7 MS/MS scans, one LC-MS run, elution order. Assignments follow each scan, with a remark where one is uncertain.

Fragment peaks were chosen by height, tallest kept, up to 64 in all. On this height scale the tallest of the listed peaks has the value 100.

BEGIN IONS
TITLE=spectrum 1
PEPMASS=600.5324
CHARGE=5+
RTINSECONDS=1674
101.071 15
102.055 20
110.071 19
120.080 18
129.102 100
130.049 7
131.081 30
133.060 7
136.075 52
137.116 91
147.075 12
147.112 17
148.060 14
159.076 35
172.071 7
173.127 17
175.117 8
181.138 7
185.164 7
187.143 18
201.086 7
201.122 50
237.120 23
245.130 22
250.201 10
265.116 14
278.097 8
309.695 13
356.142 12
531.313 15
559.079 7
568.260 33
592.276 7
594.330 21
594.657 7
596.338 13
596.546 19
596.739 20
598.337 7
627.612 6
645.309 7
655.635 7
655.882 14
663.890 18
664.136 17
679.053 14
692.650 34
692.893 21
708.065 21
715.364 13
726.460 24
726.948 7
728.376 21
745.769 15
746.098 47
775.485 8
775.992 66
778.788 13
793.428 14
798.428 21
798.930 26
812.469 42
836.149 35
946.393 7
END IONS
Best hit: ASGNYATVISHNPETKKTRVKLPSGSKK - strong
Error: -3.4 ppm | Matched intensity: 31% | Measured neutral mass: 2997.626 Da | Residues the ladder does not order: A1-S2, G3-Y5, H11-K27
Fragment matches:
102.055: imm(E)
110.071: imm(H)
129.102: y1-H2O
131.081: a2
136.075: imm(Y)
147.112: y1
159.076: b2
679.053: y18^3+
708.065: y19^3+
745.769: y20^3+
778.788: y21^3+
812.469: y22^3+
836.149: y23^3+

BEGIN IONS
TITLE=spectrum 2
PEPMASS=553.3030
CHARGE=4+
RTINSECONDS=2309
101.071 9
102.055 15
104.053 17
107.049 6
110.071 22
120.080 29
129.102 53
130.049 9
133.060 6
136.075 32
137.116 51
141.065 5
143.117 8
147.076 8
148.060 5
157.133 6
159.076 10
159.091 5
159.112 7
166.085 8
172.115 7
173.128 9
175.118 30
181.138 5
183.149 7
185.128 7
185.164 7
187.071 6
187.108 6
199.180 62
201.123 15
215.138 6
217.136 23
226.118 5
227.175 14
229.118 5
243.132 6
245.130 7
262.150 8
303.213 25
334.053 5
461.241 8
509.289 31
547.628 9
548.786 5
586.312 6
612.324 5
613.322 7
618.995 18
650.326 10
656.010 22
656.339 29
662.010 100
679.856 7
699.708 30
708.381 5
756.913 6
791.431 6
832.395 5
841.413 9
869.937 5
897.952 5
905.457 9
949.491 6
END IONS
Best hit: LIEVDDERKLRTFYEKR - strong
Error: -1.2 ppm | Matched intensity: 47% | Measured neutral mass: 2209.183 Da | Residues the ladder does not order: V4-D5, E7-E15
Fragment matches:
102.055: imm(E)
120.080: imm(F)
136.075: imm(Y)
175.118: y1
199.180: a2
201.123: int. EV-CO
215.138: int. IE-CO
227.175: b2
229.118: int. EV
243.132: int. IE
303.213: y2
509.289: y11^3+
547.628: y12^3+
618.995: y14^3+
662.010: y15^3+
699.708: y16^3+
869.937: y13-NH3^2+

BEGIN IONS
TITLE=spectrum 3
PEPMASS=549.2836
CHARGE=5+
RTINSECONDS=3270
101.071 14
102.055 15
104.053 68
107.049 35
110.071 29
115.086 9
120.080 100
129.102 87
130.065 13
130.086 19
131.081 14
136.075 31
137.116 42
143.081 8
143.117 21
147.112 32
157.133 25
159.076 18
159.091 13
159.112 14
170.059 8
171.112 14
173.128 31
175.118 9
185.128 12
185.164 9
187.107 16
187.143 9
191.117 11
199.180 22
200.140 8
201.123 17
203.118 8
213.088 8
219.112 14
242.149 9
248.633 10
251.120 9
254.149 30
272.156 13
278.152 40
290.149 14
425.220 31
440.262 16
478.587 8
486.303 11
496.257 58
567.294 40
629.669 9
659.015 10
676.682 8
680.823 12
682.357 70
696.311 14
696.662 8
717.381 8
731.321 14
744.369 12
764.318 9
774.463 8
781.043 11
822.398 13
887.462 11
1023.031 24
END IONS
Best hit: ASLIQKAKLAEQAERYEDMAAFMK - strong
Error: -2.3 ppm | Matched intensity: 66% | Measured neutral mass: 2741.382 Da | Residues the ladder does not order: A1-S2, I4-Q12, A13-D18
Fragment matches:
101.071: imm(Q)
102.055: imm(E)
104.053: imm(M)
115.086: int. AA-CO
120.080: imm(F)
129.102: y1-H2O
130.086: y1-NH3
131.081: a2
136.075: imm(Y)
143.081: int. AA
147.112: y1
157.133: int. LA-CO
159.076: b2
173.128: int. SL-CO
185.128: int. LA
191.117: int. AF-CO
200.140: int. KA
201.123: int. SL
219.112: int. AF
242.149: int. IQ
248.633: y4^2+
254.149: b3-H2O
272.156: b3
278.152: y2
290.149: int. AAF
425.220: y3
496.257: y4
567.294: y5
682.357: b18^3+
731.321: y12^2+
1023.031: b18^2+

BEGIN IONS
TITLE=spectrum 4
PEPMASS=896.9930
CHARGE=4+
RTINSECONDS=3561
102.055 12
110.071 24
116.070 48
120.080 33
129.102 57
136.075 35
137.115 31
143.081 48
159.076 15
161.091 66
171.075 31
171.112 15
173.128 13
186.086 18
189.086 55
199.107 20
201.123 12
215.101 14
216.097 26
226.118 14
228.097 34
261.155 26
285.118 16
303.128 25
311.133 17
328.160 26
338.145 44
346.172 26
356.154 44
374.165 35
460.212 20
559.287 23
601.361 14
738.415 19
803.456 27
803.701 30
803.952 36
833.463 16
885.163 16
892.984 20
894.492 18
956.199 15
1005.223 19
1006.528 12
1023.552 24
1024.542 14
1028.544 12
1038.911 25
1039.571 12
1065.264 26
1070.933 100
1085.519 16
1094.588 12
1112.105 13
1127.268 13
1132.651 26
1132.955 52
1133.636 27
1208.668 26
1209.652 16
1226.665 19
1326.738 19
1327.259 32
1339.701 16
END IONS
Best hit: STGGAPTFNVTVTKTDKTLVLLMGKEGVHGGLINK with an M+1 precursor - strong
Matched intensity: 54% | Measured neutral mass: 3583.943 Da (M+1 peak) | Residues the ladder does not order: S1-T2, P6-V10, T11-L22, G24-K25, E26-V28, G30-I33, N34-K35
Fragment matches:
102.055: imm(E)
110.071: imm(H)
120.080: imm(F)
129.102: y1-H2O
159.076: int. TG
161.091: a2
171.075: b2-H2O
171.112: int. GL
173.128: int. VT-CO
186.086: int. GGA
189.086: b2
199.107: int. PT
201.123: int. VT
216.097: int. TGG
226.118: int. GAP
228.097: b3-H2O
261.155: y2
285.118: b4-H2O
303.128: b4
346.172: a5
356.154: b5-H2O
374.165: b5
559.287: int. PTFNV
601.361: y6
738.415: y7
1006.528: y10-NH3
1023.552: y10
1070.933: y30^3+
1133.636: y11-H2O
1208.668: y12
1326.738: y25^2+
1339.701: y13

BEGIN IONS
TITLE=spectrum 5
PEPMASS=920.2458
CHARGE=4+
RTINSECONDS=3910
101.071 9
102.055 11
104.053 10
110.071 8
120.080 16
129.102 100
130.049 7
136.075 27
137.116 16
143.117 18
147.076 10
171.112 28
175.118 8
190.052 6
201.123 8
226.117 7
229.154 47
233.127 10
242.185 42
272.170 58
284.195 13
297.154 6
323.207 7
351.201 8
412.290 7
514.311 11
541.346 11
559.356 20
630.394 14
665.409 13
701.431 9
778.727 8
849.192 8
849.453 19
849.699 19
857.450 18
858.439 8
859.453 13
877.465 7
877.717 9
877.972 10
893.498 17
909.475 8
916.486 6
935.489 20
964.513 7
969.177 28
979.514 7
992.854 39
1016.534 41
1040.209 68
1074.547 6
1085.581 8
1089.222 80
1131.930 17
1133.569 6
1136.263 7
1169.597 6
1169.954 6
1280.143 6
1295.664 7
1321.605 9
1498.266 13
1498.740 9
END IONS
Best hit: AVLKFAAATGATPIAGRFTPGTFTNQIQAAFREPR with an M+1 precursor - moderate
Measured neutral mass: 3676.954 Da (M+1 peak)
Fragment matches:
101.071: imm(Q)
102.055: imm(E)
120.080: imm(F)
143.117: a2
171.112: b2
175.118: y1
242.185: int. LK
272.170: y2
284.195: b3
412.290: b4
541.346: b5-H2O
559.356: b5
630.394: b6
701.431: b7
849.192: y32^4+
877.465: y33^4+
877.717: y33^4+ iso1
877.972: y33^4+ iso2
916.486: y25^3+
935.489: y26^3+
969.177: y27^3+
992.854: y28^3+
1016.534: y29^3+
1040.209: y30^3+
1085.581: b12-NH3
1089.222: y31^3+
1131.930: y32^3+

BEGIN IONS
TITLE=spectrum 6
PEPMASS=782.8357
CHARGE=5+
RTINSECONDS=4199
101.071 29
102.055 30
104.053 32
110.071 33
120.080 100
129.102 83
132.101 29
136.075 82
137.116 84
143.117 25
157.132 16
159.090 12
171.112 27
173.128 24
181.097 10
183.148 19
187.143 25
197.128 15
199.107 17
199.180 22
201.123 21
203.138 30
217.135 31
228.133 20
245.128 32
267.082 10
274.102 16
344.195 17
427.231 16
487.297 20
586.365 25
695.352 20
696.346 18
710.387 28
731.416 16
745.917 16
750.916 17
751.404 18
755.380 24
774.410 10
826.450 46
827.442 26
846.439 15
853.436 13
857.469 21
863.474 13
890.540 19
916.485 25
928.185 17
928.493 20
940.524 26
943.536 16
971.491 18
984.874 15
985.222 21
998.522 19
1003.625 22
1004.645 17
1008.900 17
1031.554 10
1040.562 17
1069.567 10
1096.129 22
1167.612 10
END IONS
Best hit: QATKDAGTIAGLNVLRIINEPTAAAIAYGLDKKVGAER with an M+1 precursor - weak; alternatively QATKDAGTIAGLN[Deamidated]VLRIINEPTAAAIAYGLDKKVGAER - very weak
Measured neutral mass: 3909.142 Da (M+1 peak)
Fragment matches for the first candidate:
101.071: a1
102.055: imm(E)
136.075: imm(Y)
710.387: y13^2+
745.917: y14^2+
755.380: b8-H2O
928.185: y26^3+
984.874: y28^3+
1031.554: b20-NH3^2+

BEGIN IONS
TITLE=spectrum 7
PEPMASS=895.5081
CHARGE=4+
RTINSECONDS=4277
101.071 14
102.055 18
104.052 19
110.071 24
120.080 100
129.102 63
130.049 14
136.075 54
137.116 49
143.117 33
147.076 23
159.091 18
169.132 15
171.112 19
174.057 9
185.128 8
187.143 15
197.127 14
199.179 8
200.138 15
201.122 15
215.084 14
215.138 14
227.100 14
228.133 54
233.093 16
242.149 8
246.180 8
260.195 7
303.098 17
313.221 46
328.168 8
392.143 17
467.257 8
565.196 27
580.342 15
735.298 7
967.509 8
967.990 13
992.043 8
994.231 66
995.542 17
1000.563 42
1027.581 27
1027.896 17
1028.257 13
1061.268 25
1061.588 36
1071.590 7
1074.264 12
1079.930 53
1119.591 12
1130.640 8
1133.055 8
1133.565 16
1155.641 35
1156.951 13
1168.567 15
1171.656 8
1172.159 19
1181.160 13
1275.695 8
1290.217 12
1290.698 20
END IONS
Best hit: IGGIGTVPVGRVETGILRPGMVVTFAPVNITTEVK with an M+1 precursor - strong
Matched intensity: 44% | Measured neutral mass: 3578.003 Da (M+1 peak) | Residues the ladder does not order: G5-V7, P8-E13, T14-F25, P27-E33, V34-K35
Fragment matches:
102.055: imm(E)
104.052: imm(M)
120.080: imm(F)
129.102: y1-H2O
143.117: a2
171.112: b2
200.138: a3
228.133: b3
246.180: y2
580.342: b7-H2O
994.231: y28^3+
1000.563: y9
1027.581: y19-H2O^2+
1071.590: y10
1079.930: y31^3+
1155.641: y34^3+
1171.656: b24-H2O^2+
1172.159: y22^2+

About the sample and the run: Sampled organism(s): Homo sapiens. Sample conditions: material: cell lysate; method: SILAC, Q Exactive; silac pair: MCF-10A vs MCF-7. For digestion, trypsin was used. Dissociation method: HCD.